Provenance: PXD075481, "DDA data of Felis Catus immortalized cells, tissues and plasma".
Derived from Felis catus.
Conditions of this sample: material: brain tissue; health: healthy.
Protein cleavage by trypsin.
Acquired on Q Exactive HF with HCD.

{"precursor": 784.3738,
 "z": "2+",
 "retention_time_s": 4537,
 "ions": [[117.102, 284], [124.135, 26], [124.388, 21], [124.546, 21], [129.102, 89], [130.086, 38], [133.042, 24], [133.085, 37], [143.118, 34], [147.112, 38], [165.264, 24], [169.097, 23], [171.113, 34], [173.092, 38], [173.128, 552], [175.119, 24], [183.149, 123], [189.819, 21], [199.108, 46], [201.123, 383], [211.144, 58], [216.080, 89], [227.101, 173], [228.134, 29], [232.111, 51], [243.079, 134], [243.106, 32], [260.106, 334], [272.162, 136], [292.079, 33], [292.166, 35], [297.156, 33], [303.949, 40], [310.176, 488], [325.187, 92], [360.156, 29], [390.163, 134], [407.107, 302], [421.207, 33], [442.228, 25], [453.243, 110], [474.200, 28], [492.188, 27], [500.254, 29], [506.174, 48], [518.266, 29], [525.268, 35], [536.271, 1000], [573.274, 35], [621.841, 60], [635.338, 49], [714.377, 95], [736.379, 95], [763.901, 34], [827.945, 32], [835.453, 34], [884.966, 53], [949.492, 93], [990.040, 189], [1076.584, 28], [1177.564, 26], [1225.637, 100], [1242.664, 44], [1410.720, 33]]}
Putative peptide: VC[+57.0215]MDLNVTVPEYK [almost certain]
Modifications: carbamidomethylation on C2 | Intensity explained: 46% | Bond coverage: 9 of 12 | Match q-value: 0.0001 | Organism: Felis catus | Order not shown by the fragments: V1-C2, M3-D4, P10-E11
Identified fragments: 147.112 [y1] | 310.176 [y2] | 536.271 [y4] | 635.338 [y5] | 736.379 [y6] | 835.453 [y7] | 949.492 [y8] | 260.106 [b2] | 506.174 [b4] | 129.102 [y1-18] | 130.086 [y1-17] | 292.166 [y2-18] | 421.207 [y3-18] | 232.111 [a2] | 360.156 [internal-MDL] | 390.163 [internal-PEY] | 407.107 [internal-C[+57.0215]MD] | 442.228 [internal-DLNV] | 474.200 [internal-MDLN] | 133.042 [immonium C(cam)]